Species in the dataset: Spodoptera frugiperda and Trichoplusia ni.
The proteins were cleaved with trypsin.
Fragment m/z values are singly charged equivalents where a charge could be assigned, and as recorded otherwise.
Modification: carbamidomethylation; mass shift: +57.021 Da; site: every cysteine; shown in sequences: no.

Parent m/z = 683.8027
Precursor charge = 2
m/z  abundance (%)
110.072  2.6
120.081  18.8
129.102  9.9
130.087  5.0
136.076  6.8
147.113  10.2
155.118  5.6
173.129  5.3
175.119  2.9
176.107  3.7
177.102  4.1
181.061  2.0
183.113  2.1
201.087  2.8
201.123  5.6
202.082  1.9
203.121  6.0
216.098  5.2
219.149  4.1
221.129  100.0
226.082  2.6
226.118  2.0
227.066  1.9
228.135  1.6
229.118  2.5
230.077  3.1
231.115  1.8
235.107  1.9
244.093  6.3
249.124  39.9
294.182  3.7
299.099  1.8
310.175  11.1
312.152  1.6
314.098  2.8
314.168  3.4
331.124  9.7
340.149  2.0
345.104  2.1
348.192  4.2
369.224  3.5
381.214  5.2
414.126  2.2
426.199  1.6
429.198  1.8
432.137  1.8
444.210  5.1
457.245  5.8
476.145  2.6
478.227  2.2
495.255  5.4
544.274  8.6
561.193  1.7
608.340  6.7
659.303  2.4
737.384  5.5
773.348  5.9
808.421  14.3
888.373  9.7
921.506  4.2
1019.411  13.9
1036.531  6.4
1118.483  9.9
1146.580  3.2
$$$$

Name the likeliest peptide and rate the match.
TFVMDNDSFYK 0.99

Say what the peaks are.
m/z 120.081: immonium F
m/z 129.102: y1-H2O
m/z 130.087: y1-NH3
m/z 136.076: immonium Y
m/z 147.113: y1
m/z 202.082: int DN-CO
m/z 221.129: a2
m/z 230.077: int DN
m/z 231.115: b2-H2O
m/z 235.107: int SF
m/z 249.124: b2
m/z 310.175: y2
m/z 345.104: int DND
m/z 348.192: b3
m/z 432.137: int DNDS
m/z 457.245: y3
m/z 476.145: int MDND
m/z 544.274: y4
m/z 659.303: y5
m/z 773.348: y6
m/z 888.373: y7
m/z 1019.411: y8
m/z 1118.483: y9

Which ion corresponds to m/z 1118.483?
It is y9 at m/z 1118.483: the last 9 residues (VMDNDSFYK), charge 1+.

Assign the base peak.
Assignment for m/z 221.129: a2, i.e. the first 2 residues (TF), charge 1+, minus CO.

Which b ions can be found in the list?
b2 and b3.